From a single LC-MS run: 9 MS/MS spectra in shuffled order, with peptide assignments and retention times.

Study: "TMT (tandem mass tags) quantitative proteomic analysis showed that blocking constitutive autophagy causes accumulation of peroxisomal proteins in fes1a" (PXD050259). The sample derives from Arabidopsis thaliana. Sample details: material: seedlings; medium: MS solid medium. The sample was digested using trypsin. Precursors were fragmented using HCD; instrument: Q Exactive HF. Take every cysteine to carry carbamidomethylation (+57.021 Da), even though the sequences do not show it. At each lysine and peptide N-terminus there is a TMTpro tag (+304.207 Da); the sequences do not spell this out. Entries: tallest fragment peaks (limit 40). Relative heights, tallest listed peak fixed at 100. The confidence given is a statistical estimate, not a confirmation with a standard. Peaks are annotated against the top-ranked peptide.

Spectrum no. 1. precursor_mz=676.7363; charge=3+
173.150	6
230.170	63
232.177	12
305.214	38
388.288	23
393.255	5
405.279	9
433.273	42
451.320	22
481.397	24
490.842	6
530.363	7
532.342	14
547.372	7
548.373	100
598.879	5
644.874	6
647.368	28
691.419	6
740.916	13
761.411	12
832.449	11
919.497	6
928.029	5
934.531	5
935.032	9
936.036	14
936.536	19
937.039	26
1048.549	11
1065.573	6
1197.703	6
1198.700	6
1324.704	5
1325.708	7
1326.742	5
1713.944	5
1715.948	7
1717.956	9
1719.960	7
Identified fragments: 305.21 (whole tag), 405.28 (a1+), 433.27 (b1+), 451.32 (y1+), 490.84 (y3++), 530.36 (y2-H2O+), 532.34 (b2+), 548.37 (y2+), 598.88 (y5++), 647.37 (b3+), 691.42 (y7++), 740.92 (b8++), 761.41 (b4+), 832.45 (b5+)
Ranking:
1) QVDNASEKPK 99%
Eluted at 27.3 min

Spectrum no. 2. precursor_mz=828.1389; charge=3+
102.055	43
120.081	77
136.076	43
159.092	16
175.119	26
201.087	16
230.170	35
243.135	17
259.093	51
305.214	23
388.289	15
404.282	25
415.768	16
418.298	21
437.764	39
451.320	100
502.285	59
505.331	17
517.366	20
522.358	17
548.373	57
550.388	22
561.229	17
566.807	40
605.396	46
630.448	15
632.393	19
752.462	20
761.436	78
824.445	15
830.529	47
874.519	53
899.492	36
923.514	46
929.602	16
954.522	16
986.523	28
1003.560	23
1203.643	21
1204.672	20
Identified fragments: 102.06 (E immonium), 120.08 (F immonium), 201.09 (EA internal), 243.14 (EL internal), 259.09 (EE internal), 305.21 (whole tag), 404.28 (b1+), 451.32 (y1+), 517.37 (b2+), 548.37 (y2+), 605.40 (y3+), 632.39 (b3+), 752.46 (y4+), 761.44 (b4+), 874.52 (b5+), 954.52 (y6+), 1003.56 (b6+), 1203.64 (b8+)
Ranking:
1) VLDELEEALLVSDFGPK 99%
Eluted at 83.0 min

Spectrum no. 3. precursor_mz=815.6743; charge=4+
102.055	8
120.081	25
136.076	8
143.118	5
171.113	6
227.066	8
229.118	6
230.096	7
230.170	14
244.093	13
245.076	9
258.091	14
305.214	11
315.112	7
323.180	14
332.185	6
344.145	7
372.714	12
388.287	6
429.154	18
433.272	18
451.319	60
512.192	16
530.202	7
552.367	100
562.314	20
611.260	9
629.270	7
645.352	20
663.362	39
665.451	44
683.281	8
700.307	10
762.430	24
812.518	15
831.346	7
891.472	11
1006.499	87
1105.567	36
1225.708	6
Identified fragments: 102.06 (E immonium), 120.08 (F immonium), 143.12 (VA-CO internal), 171.11 (VA internal), 227.07 (ED-H2O internal), 229.12 (VE internal), 230.10 (PC-CO internal), 244.09 (DQ internal), 245.08 (ED internal), 258.09 (PC internal), 305.21 (whole tag), 315.11 (PCG internal), 344.15 (VED internal), 429.15 (PCGN internal), 433.27 (b1+), 451.32 (y1+), 530.20 (PCGNT internal), 552.37 (y2+), 562.31 (b2+), 629.27 (PCGNTV internal), 645.35 (b3-H2O+), 663.36 (b3+), 665.45 (y3+), 762.43 (b4+), 812.52 (y4+), 891.47 (b5+), 1006.50 (b6+), 1105.57 (b7+), 1225.71 (y8+)
Ranking:
1) QETVEDVPCGNTVAMVGLDQFITK 99%
Eluted at 77.8 min

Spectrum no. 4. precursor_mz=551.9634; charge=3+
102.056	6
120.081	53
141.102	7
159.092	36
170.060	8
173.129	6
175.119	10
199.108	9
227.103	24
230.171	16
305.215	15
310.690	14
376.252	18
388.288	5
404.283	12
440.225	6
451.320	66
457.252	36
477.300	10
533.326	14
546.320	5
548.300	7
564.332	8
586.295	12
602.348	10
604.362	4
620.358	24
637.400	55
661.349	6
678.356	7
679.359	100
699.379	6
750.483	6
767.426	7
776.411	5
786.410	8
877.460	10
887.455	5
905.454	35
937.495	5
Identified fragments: 102.06 (E immonium), 120.08 (F immonium), 175.12 (y1+), 305.22 (whole tag), 404.28 (b1+), 440.23 (y4-NH3+), 457.25 (y4+), 533.33 (b2+), 586.30 (y5+), 602.35 (b3-H2O+), 620.36 (b3+), 699.38 (y6+), 767.43 (b4+), 786.41 (y7+), 887.46 (y8+), 937.50 (b6-H2O+)
Ranking:
1) VESFTSIEPANR 99%
Likely co-fragmented peptide: ATSDPEIWK [z=3] - 451.32 (y1+), 477.30 (b2+), 564.33 (b3+), 637.40 (y2+), 679.36 (b4+), 750.48 (y3+), 776.41 (b5+), 905.45 (b6+)
Eluted at 58.4 min

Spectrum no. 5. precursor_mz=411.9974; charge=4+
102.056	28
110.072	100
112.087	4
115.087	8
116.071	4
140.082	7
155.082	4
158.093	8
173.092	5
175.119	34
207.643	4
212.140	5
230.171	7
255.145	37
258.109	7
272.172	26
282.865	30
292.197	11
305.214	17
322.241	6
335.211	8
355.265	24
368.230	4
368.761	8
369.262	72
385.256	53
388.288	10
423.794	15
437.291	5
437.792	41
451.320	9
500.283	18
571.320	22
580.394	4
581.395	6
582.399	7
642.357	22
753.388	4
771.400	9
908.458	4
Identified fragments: 102.06 (E immonium), 110.07 (H immonium), 112.09 (R-NH3 immonium), 158.09 (y1-NH3+), 175.12 (y1+), 255.15 (y2-NH3+), 258.11 (AAD internal), 272.17 (y2+), 292.20 (b2+++), 305.21 (whole tag), 335.21 (b3+++), 368.23 (y3-NH3+), 369.26 (b1++), 385.26 (y3+), 437.79 (b2++), 500.28 (y4+), 571.32 (y5+), 642.36 (y6+), 753.39 (y7-H2O+), 771.40 (y7+), 908.46 (y8+)
Ranking:
1) KHEAADLPR 99%
Eluted at 22.5 min

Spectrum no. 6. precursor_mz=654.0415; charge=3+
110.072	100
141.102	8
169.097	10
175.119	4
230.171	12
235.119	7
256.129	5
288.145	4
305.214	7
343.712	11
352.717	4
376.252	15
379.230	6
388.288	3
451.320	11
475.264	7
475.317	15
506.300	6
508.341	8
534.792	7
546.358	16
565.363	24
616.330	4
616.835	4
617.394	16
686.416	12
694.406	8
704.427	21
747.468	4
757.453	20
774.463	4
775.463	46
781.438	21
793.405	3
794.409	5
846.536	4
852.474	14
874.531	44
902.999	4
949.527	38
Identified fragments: 110.07 (H immonium), 141.10 (PA-CO internal), 169.10 (PA internal), 235.12 (HP internal), 256.13 (PAS internal), 305.21 (whole tag), 376.25 (b1+), 451.32 (y1+), 475.26 (y7++), 475.32 (b2+), 506.30 (b8++), 508.34 (y2+), 534.79 (y8-H2O++), 546.36 (b3+), 565.36 (y3+), 617.39 (b4+), 686.42 (b5-H2O+), 694.41 (y4+), 704.43 (b5+), 747.47 (a6+), 757.45 (b6-H2O+), 775.46 (b6+), 781.44 (y5+), 846.54 (a7+), 852.47 (y6+), 874.53 (b7+), 949.53 (y7+)
Ranking:
1) AVAASAVHPASEGGK 99%
Eluted at 29.9 min

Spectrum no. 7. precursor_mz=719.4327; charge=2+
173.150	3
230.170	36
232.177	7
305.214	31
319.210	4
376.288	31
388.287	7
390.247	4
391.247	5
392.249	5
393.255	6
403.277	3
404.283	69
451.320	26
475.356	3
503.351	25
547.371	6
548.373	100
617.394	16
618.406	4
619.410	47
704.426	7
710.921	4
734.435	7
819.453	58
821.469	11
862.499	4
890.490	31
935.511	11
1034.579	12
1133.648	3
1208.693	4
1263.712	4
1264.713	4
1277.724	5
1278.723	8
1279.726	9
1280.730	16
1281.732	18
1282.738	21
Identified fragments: 305.21 (whole tag), 376.29 (a1+), 404.28 (b1+), 451.32 (y1+), 475.36 (a2+), 503.35 (b2+), 548.37 (y2+), 617.39 (b3+), 619.41 (y3+), 704.43 (b4+), 710.92 (precursor-NH3++), 734.44 (y4+), 819.45 (b5+), 821.47 (y5+), 862.50 (a6+), 890.49 (b6+), 935.51 (y6+), 1034.58 (y7+)
Ranking:
1) VVNSDAPK 99%
Eluted at 32.7 min

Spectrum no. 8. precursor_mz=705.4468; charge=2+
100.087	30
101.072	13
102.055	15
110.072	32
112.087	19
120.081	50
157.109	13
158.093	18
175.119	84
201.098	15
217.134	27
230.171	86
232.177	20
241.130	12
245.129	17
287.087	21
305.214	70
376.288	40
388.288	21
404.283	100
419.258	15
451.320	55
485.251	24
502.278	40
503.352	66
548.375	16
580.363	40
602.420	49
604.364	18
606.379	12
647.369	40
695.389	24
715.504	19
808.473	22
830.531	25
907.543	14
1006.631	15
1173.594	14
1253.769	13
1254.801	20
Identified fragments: 102.06 (E immonium), 305.21 (whole tag), 376.29 (a1+), 404.28 (b1+), 451.32 (y1+), 503.35 (b2+), 580.36 (y2+), 602.42 (b3+), 695.39 (y3+), 715.50 (b4+), 808.47 (y4+), 830.53 (b5+), 907.54 (y5+)
Ranking:
1) VVVLDEK 99%
Eluted at 58.4 min

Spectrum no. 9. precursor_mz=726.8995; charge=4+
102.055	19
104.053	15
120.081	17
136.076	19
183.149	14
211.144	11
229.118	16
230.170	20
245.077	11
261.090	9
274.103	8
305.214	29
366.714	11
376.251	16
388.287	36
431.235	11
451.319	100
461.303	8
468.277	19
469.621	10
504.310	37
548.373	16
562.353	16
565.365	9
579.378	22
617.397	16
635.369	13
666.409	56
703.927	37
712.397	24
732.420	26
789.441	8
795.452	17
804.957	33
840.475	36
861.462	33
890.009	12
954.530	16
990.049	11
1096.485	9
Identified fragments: 102.06 (E immonium), 104.05 (M immonium), 229.12 (LD internal), 245.08 (DE internal), 261.09 (ME internal), 274.10 (SDA internal), 305.21 (whole tag), 376.25 (b1+), 451.32 (y1+), 504.31 (b2+), 562.35 (y2-NH3+), 579.38 (y2+), 617.40 (b3+), 635.37 (KSD internal), 666.41 (y3+), 703.93 (b7++), 732.42 (b4+), 795.45 (y4+), 804.96 (b9++), 840.48 (b10++), 861.46 (b5+), 890.01 (b11++), 954.53 (b12++), 990.05 (b13++)
Ranking:
1) AQLDELKSDAVEAMESQK 99%
Eluted at 76.7 min